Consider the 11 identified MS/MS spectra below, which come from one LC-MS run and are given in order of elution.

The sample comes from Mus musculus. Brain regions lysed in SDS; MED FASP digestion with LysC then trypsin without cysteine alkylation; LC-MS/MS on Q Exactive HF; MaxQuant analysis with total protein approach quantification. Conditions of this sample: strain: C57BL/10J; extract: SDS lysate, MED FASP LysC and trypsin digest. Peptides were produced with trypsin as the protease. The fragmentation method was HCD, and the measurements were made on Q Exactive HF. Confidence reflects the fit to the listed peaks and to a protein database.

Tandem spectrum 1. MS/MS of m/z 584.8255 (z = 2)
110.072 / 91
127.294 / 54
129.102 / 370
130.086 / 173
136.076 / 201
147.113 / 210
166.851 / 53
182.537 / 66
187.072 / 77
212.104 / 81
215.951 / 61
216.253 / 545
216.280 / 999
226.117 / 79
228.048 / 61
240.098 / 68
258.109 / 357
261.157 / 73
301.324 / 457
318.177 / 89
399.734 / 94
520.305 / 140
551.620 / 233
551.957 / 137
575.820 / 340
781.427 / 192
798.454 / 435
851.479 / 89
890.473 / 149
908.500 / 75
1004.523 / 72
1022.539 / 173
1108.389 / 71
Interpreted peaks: y1 = 147.113, y2 = 261.157, y3 = 318.177, y7 = 798.454, y7^2 = 399.734, y10^2 = 520.305, b2 = 187.072, b3 = 258.109, b8 = 851.479, b9 = 908.500, b10 = 1022.539, y1-H2O = 129.102, y1-NH3 = 130.086, y7-NH3 = 781.427, b3-H2O = 240.098, b10-H2O = 1004.523, precursor-H2O^2 = 575.820
Ranked matches: {"EGALPRQVGNK": "very high"}
Formula: C49H85N17O16; Calculated mass: 1167.6360 Da; Precursor error: +0.4 ppm; Matched intensity: 48%; Bonds covered: 7 of 10; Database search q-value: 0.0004

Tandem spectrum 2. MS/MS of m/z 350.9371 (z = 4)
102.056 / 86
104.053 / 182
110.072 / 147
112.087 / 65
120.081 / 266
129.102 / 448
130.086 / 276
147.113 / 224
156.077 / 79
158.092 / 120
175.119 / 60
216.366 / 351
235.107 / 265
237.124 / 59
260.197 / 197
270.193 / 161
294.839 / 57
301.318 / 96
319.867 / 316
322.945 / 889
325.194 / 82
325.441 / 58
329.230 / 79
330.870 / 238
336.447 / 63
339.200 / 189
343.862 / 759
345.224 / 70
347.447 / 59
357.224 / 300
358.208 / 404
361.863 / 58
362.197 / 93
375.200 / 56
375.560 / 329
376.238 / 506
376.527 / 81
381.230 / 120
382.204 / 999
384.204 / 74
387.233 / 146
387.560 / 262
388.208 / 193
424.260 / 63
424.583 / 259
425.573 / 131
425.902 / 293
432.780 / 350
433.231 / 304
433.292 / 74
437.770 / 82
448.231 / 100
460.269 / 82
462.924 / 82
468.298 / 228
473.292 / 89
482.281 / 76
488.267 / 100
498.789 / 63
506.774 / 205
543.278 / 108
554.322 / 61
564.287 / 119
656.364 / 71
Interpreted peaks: y1 = 147.113, y4 = 543.278, y5 = 656.364, b2 = 270.193, b3 = 357.224, b4 = 488.267, y1-H2O = 129.102, y1-NH3 = 130.086, y6-NH3^2 = 384.204, y7-H2O^2 = 448.231, a3 = 329.230, a4 = 460.269, Imm-E = 102.056, Imm-M = 104.053, Imm-H = 110.072, Imm-R-NH3 = 112.087
Ranked matches: {"RLSMEQICRHK": "high"}
Formula: C57H101N21O16S2; Calculated mass: 1399.7177 Da; Precursor error: +1.2 ppm; Matched intensity: 20%; Bonds covered: 6 of 10; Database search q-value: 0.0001; Protein match: Serine/threonine-protein kinase SIK3 (Sik3, Q6P4S6); Protein positions: 305-315; Protein's organism: Mus musculus

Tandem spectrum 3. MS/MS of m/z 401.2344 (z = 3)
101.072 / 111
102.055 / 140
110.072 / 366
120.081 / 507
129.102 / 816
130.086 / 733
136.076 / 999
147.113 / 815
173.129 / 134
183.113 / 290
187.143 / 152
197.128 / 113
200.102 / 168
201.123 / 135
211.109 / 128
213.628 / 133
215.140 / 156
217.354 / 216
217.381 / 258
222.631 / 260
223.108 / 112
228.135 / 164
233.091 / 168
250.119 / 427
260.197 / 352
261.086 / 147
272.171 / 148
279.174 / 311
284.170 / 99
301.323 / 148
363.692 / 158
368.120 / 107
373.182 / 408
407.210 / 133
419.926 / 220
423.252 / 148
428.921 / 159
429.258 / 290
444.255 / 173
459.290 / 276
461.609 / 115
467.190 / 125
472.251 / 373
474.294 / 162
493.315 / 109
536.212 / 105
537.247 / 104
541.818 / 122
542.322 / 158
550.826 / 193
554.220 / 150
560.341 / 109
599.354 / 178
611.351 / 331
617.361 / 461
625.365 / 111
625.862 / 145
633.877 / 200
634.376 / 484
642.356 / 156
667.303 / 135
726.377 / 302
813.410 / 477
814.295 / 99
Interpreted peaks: y1 = 147.113, y2 = 260.197, y4 = 459.290, y5 = 560.341, y6 = 617.361, y9^2 = 493.315, y10^2 = 550.826, b3 = 373.182, b4 = 472.251, b6 = 642.356, y1-H2O = 129.102, y1-NH3 = 130.086, y6-H2O = 599.354, y10-H2O^2 = 541.818, b7-NH3 = 726.377, b7-NH3^2 = 363.692, a4 = 444.255, Imm-Q = 101.072, y10-H2O^2 M+1 = 542.322
Ranked matches: {"TDRVLGTAQLK": "very high"}
Formula: C51H92N16O17; Calculated mass: 1200.6826 Da; Precursor error: -1.1 ppm; Matched intensity: 38%; Bonds covered: 9 of 10; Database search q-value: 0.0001; Protein match: Coiled-coil and C2 domain-containing protein 1A (Cc2d1a, Q8K1A6); Protein positions: 740-750; Protein's organism: Mus musculus

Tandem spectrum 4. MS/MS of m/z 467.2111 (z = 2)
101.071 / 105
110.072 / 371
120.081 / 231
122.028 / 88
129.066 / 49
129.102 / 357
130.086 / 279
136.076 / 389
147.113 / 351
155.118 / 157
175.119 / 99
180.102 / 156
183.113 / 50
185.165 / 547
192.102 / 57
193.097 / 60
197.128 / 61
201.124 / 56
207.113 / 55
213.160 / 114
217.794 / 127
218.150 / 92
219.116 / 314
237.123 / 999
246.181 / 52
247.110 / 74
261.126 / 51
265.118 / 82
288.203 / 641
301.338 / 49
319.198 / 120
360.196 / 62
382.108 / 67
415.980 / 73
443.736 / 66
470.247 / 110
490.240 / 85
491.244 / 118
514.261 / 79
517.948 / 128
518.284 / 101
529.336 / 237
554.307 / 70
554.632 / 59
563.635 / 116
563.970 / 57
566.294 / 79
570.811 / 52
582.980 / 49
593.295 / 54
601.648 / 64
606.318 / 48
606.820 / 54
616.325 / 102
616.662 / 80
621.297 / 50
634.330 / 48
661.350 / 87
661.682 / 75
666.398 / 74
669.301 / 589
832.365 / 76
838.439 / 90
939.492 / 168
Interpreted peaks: y1 = 175.119, y2 = 288.203, y4 = 566.294, y5 = 669.301, y6 = 832.365, b2 = 265.118, b2-H2O = 247.110, a2 = 237.123, int. CYD = 382.108, Imm-Y = 136.076
Ranked matches: {"TYCYDLR": "very high"}
Formula: C41H60N10O13S; Calculated mass: 932.4062 Da; Precursor error: +1.5 ppm; Matched intensity: 33%; Bonds covered: 5 of 6; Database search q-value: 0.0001; Protein match: Mitochondrial carrier homolog 2 (Mtch2, Q791V5); Protein positions: 294-300; Protein's organism: Mus musculus
Probably mixed in: VIM[Oxidation]VTGDHPITAK [z=3] - y1 = 147.113, b2 = 213.160, y2 = 218.150, y3 = 319.198, b3 = 360.196, y5 = 529.336, y8 = 838.439, y9 = 939.492

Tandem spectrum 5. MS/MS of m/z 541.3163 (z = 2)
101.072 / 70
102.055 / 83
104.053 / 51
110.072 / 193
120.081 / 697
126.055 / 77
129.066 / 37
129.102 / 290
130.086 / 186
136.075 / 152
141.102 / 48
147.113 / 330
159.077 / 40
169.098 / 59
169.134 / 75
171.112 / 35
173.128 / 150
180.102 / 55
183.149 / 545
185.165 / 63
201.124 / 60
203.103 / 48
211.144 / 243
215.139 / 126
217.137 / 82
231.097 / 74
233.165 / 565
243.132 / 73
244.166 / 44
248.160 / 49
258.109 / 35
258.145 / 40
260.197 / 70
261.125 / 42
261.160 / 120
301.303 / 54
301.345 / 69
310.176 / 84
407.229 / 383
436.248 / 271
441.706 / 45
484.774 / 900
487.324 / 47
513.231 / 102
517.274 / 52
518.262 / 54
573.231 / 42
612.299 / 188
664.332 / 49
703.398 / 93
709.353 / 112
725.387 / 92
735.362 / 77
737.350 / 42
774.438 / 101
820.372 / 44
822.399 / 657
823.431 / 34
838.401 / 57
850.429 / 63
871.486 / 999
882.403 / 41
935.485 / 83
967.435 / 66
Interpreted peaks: y1 = 147.113, y2 = 260.197, y4 = 487.324, y6 = 703.398, y7 = 774.438, y8 = 871.486, y8^2 = 436.248, y9^2 = 484.774, b2 = 211.144, y1-H2O = 129.102, y1-NH3 = 130.086, a2 = 183.149, int. PASEQ = 513.231, int. PASEQV = 612.299, Imm-Q = 101.072, Imm-E = 102.055
Ranked matches: {"LPPASEQVIK": "very high"}
Formula: C49H84N12O15; Calculated mass: 1080.6179 Da; Precursor error: +0.1 ppm; Matched intensity: 46%; Bonds covered: 7 of 9; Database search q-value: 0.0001; Protein match: Protein MTSS 2 (Mtss2, Q6P9S0); Protein positions: 235-244; Protein's organism: Mus musculus

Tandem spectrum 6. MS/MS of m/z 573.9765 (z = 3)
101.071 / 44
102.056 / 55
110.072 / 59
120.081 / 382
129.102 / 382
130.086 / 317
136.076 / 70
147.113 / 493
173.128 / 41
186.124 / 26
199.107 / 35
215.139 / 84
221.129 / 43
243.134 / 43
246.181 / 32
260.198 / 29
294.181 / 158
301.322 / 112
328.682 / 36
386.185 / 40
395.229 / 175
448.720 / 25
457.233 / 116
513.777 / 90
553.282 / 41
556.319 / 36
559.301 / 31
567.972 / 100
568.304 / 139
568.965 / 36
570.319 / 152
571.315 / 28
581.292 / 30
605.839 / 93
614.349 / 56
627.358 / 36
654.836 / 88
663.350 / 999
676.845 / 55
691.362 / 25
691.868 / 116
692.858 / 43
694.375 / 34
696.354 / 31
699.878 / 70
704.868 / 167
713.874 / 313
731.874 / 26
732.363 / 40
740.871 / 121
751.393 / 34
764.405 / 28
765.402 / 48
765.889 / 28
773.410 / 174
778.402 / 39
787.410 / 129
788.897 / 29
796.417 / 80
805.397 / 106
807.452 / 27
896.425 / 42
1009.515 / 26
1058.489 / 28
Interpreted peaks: y1 = 147.113, y2 = 294.181, y3 = 395.229, y5 = 581.292, y6 = 694.375, y7 = 807.452, b5^2 = 328.682, b8^2 = 457.233, b9^2 = 513.777, b10^2 = 570.319, b11^2 = 605.839, b12^2 = 663.350, b13^2 = 713.874, b14^2 = 787.410, y1-H2O = 129.102, y1-NH3 = 130.086, y14-H2O^2 = 773.410, b6-NH3 = 696.354, b8-NH3 = 896.425, b8-NH3^2 = 448.720, b9-NH3 = 1009.515, b12-NH3^2 = 654.836, b13-H2O^2 = 704.868, b14-H2O^2 = 778.402, precursor-H2O^3 = 567.972, precursor-NH3^3 = 568.304, int. EI-CO = 215.139, int. EI = 243.134, Imm-Q = 101.071, Imm-E = 102.056, Imm-F = 120.081
Ranked matches: {"RTNQRGAEILADTFK": "very high"}
Formula: C73H122N24O24; Calculated mass: 1718.9064 Da; Precursor error: +0.7 ppm; Matched intensity: 75%; Bonds covered: 8 of 14; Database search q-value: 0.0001; Protein match: N(G),N(G)-dimethylarginine dimethylaminohydrolase 1 (Ddah1, Q9CWS0); Protein positions: 145-159; Protein's organism: Mus musculus

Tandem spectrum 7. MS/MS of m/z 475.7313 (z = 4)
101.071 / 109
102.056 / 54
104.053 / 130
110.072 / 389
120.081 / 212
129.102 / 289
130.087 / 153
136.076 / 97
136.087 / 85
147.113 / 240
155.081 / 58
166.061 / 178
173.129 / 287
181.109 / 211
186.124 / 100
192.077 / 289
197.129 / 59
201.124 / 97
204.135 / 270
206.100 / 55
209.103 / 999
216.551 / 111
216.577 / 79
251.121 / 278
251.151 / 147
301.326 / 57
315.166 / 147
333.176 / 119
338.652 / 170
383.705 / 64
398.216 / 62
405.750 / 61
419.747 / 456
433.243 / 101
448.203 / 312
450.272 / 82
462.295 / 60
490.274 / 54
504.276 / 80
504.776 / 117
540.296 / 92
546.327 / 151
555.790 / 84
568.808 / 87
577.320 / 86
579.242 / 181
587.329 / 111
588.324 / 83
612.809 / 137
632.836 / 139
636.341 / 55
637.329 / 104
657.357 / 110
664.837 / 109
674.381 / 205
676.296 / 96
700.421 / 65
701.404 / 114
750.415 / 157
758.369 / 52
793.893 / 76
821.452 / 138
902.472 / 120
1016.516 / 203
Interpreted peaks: y1 = 147.113, y2 = 204.135, y3 = 333.176, y4 = 448.203, y5 = 579.242, y6 = 676.296, y6^2 = 338.652, b2 = 209.103, b8^2 = 398.216, b11^2 = 555.790, b12^2 = 612.809, y1-H2O = 129.102, y1-NH3 = 130.087, y2-H2O = 186.124, y3-H2O = 315.166, a2 = 181.109, int. PGPVV = 450.272, int. PGPVVH = 587.329, Imm-E = 102.056, Imm-M = 104.053, Imm-H = 110.072
Ranked matches: {"AHPGPVVHISDNPMDEGK": "very high"}
Formula: C81H126N24O27S; Calculated mass: 1898.8945 Da; Precursor error: +0.8 ppm; Matched intensity: 45%; Bonds covered: 9 of 17; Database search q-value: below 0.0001; Protein match: Syntaxin-binding protein 5 (Stxbp5, Q8K400); Protein positions: 194-211; Protein's organism: Mus musculus

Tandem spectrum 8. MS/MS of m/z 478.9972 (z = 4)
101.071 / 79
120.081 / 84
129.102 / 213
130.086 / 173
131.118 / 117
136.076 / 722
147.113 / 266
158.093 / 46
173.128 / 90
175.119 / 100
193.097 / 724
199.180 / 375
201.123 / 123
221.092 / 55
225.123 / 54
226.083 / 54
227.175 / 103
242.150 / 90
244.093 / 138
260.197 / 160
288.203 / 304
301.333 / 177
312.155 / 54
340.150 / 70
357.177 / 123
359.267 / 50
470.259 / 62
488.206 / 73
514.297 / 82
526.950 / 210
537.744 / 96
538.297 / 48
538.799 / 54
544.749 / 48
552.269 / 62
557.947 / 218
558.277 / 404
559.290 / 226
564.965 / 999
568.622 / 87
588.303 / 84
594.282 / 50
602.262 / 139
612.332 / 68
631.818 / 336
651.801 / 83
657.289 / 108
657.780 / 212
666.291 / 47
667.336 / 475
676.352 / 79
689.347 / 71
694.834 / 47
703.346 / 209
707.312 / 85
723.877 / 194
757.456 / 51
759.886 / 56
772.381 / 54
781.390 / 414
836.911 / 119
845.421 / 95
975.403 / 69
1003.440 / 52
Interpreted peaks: y1 = 175.119, y2 = 288.203, y4 = 514.297, y8^2 = 538.297, y10^2 = 676.352, y12^3 = 526.950, y13^3 = 564.965, b2 = 221.092, y1-NH3 = 158.093, a2 = 193.097, Imm-F = 120.081, Imm-Y = 136.076, y8^2 M+1 = 538.799
Ranked matches: {"GYNAREFYERLPELR": "very high"}
Formula: C86H129N25O25; Calculated mass: 1911.9591 Da; Precursor error: +0.3 ppm; Matched intensity: 34%; Bonds covered: 7 of 14; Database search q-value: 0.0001; Protein match: Glycogen phosphorylase, brain form (Pygb, Q8CI94); Protein positions: 726-740; Protein's organism: Mus musculus

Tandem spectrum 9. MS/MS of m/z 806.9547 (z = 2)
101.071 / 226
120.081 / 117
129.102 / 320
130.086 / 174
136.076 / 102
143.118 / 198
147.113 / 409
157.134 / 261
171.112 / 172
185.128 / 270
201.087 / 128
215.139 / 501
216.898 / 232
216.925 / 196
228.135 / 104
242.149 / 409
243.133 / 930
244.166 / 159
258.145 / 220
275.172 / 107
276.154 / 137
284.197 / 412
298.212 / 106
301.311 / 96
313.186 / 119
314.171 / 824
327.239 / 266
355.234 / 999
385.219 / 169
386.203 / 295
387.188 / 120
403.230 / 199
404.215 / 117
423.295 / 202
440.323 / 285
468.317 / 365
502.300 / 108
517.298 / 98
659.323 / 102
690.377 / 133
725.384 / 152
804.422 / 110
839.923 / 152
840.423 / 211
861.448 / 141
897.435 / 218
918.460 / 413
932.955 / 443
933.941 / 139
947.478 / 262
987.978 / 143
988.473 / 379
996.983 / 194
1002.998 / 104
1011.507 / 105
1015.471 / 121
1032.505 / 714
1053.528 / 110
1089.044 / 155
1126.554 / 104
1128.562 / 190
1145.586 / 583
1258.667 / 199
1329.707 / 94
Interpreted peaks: y1 = 147.113, y2 = 275.172, y3 = 403.230, y4 = 502.300, y6 = 690.377, y7 = 804.422, y8 = 861.448, y9 = 918.460, y10 = 1032.505, y11 = 1145.586, y12 = 1258.667, y13 = 1329.707, b2 = 171.112, b3 = 284.197, b4 = 355.234, b5 = 468.317, y1-H2O = 129.102, y1-NH3 = 130.086, y2-NH3 = 258.145, y3-H2O = 385.219, y3-NH3 = 386.203, y10-NH3 = 1015.471, y11-NH3 = 1128.562, a2 = 143.118, a4 = 327.239, a5 = 440.323, int. IA-CO = 157.134, int. IA = 185.128, int. LN = 228.135, int. GIA = 242.149, int. IAI = 298.212, Imm-Q = 101.071
Ranked matches: {"LGIAILNGGNSTVQQK": "very high"}
Formula: C69H121N21O23; Calculated mass: 1611.8944 Da; Precursor error: +0.3 ppm; Matched intensity: 55%; Bonds covered: 13 of 15; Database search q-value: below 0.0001; Protein match: Ryanodine receptor 2 (Ryr2, E9Q401); Protein positions: 3760-3775; Protein's organism: Mus musculus

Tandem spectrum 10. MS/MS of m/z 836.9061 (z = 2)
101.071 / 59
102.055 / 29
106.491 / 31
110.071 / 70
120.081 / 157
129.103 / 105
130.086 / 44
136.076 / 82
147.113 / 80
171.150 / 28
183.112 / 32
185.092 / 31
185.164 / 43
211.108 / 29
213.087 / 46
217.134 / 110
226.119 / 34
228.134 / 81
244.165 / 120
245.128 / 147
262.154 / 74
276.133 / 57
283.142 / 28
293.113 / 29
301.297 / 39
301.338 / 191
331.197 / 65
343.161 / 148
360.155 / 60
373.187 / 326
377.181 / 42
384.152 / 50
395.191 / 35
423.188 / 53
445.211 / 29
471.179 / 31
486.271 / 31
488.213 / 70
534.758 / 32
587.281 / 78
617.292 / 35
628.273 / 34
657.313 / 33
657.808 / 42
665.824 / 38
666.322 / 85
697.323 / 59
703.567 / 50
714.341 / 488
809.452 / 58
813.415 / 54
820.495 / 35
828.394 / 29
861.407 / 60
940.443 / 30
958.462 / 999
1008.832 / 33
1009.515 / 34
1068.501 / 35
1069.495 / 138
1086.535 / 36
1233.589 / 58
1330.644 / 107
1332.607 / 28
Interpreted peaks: y1 = 147.113, y2 = 244.165, y3 = 331.197, y6 = 617.292, y7 = 714.341, y8 = 861.407, y9 = 958.462, y11 = 1233.589, y12 = 1330.644, y12^2 = 665.824, b2 = 228.134, b3 = 343.161, b5 = 587.281, y1-H2O = 129.103, y1-NH3 = 130.086, y9-H2O = 940.443, y10-H2O = 1068.501, y10-NH3 = 1069.495, y10-H2O^2 = 534.758, y12-NH3^2 = 657.313, b2-NH3 = 211.108, b4-NH3 = 423.188, b6-H2O = 697.323, precursor-NH3^2 = 828.394, int. SP = 185.092, int. DP = 213.087, int. PF-CO = 217.134, int. QP = 226.119, int. PF = 245.128, int. FQ = 276.133, int. DPF = 360.155, int. PFQ = 373.187, int. PGND = 384.152, int. PGNDS = 471.179, int. DPFQ = 488.213, int. PFPGND = 628.273, Imm-Q = 101.071, Imm-F = 120.081
Ranked matches: {"LNDPFQPFPGNDSPK": "high"}
Formula: C76H109N19O24; Calculated mass: 1671.7893 Da; Precursor error: +5.0 ppm; Matched intensity: 77%; Bonds covered: 11 of 14; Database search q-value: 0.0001; Protein match: Epidermal growth factor receptor substrate 15 (Eps15, P42567); Protein positions: 804-818; Protein's organism: Mus musculus

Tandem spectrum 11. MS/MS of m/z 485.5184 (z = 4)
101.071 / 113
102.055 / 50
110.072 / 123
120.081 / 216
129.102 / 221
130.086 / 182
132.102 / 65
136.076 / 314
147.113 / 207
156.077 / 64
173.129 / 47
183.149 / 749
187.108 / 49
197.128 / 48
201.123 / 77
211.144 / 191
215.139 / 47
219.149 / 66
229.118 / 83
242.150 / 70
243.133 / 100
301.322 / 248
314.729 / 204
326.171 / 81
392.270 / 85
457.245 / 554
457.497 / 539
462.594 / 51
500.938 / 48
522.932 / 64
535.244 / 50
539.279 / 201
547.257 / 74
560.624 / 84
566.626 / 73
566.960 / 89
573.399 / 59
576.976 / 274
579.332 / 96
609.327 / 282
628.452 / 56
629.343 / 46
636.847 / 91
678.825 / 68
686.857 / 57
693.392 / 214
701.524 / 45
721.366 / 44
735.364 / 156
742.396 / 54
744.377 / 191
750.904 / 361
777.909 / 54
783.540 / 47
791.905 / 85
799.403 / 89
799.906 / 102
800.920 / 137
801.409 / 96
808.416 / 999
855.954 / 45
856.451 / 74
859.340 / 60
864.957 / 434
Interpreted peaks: y1 = 147.113, y5 = 628.452, y5^2 = 314.729, y9^2 = 579.332, y10^2 = 636.847, y11^2 = 693.392, y11^3 = 462.594, y12^2 = 750.904, y12^3 = 500.938, y13^2 = 808.416, y13^3 = 539.279, y14^2 = 864.957, y14^3 = 576.976, y15^3 = 609.327, y15^4 = 457.245, b2 = 211.144, b13^3 = 522.932, b14^3 = 560.624, y1-H2O = 129.102, y1-NH3 = 130.086, y12-NH3^2 = 742.396, y13-H2O^2 = 799.403, y13-NH3^2 = 799.906, y14-H2O^2 = 855.954, y14-NH3^2 = 856.451, a2 = 183.149, int. LD-CO = 201.123, int. LD = 229.118, int. PLD = 326.171, Imm-E = 102.055, y15^4 M+1 = 457.497
Ranked matches: {"LPLDDLDREDEVRLLK": "very high"}
Formula: C84H143N23O29; Calculated mass: 1938.0422 Da; Precursor error: +1.2 ppm; Matched intensity: 69%; Bonds covered: 11 of 15; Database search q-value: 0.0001; Protein match: Nuclear pore complex protein Nup107 (Nup107, Q8BH74); Protein positions: 334-349; Protein's organism: Mus musculus